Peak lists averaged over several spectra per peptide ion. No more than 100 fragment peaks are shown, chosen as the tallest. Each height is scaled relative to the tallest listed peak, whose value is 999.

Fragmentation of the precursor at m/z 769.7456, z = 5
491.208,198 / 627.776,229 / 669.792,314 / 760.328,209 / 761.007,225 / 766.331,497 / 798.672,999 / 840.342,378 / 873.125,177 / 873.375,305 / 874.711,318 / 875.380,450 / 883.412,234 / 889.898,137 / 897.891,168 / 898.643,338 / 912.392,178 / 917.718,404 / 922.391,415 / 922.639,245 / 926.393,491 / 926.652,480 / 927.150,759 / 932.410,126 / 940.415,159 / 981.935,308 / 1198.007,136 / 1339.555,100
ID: AANTIEHEDIEDLDGC(cam)VVEHFSEDHVLHNDQEK - very likely
Cleavages seen: 10 of 32
Residues the ladder does not order: A1-D9, G15-V17, E19-F21, S22-V26, L27-K33
Labelled peaks: 798.672 y20 3+ | 766.331 precursor-NH3 5+ | 917.718 y23 3+ | 874.711 y22 3+ | 669.792 b12 2+ | 981.935 y16 2+ | 883.412 y7 | 760.328 y19 3+ | 491.208 b9 2+ | 1198.007 b21 2+ | 932.410 y15 2+

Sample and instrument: Sample origin: Zea mays. Precursors were fragmented using CID.